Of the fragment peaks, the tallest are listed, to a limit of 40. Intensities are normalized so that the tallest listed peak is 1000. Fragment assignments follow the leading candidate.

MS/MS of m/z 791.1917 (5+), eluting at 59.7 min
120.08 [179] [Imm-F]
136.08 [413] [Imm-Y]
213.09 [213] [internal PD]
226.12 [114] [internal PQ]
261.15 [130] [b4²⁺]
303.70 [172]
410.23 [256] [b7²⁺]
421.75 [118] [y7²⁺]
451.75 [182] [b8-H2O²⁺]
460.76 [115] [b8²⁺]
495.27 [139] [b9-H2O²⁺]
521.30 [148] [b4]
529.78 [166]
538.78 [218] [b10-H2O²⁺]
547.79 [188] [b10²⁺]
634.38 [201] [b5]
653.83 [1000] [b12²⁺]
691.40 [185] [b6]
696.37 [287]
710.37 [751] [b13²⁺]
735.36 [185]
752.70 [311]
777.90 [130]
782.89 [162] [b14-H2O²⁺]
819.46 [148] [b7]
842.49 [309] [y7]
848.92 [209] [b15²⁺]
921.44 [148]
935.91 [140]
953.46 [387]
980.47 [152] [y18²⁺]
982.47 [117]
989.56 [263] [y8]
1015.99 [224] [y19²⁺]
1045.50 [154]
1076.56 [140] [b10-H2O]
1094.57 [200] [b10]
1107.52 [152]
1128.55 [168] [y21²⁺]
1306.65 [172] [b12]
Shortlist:
1. LRHNIGQTSSPDIYNPQAGSVTTATSLDFPALSWLR, carrying a potassium ion in place of a proton (+37.956 Da) at an undetermined site (prob. 40%)

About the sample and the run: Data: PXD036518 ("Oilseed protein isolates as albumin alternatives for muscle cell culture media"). Experimental condition: organism: Glycine max; material: soybean protein isolate; extract: alkaline extraction, acid precipitation, soluble at pH 7.2, ultrafiltration 3 kDa. Proteolysis: trypsin. The spectra come from Orbitrap Exploris 480, and fragmentation was by HCD.